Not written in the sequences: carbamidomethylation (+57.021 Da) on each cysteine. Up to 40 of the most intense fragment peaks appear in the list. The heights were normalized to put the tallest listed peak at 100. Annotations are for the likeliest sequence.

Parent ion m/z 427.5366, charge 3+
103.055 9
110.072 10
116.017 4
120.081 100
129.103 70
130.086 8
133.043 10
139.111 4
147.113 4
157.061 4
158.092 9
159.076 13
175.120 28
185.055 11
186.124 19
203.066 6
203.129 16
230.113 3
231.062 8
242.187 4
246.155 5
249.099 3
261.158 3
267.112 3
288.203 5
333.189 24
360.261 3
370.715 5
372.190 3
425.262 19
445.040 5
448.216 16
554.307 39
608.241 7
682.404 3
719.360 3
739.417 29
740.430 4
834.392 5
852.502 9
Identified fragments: 175.12 = y1 +R, 246.16 = y2 +A, 333.19 = y3 +S, 448.22 = y4 +D, 608.24 = y5 +C, 242.19 = b2 +KL, 158.09 = y1-NH3, 133.04 = imm(C(cam))
Candidates: {"KLTQDSCDSAR": 0.99}
Molecular formula: C49H85N17O21S | Calculated monoisotopic mass: 1279.5827 Da | Intensity explained: 19% | Bond coverage: 6 of 10 | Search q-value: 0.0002 | Stretches of unproven order: K1-L2, T3-S6

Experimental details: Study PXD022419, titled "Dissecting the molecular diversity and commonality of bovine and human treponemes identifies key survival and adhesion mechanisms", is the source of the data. Sample details: material: cell pellet. The protease here was trypsin. Run on Q Exactive.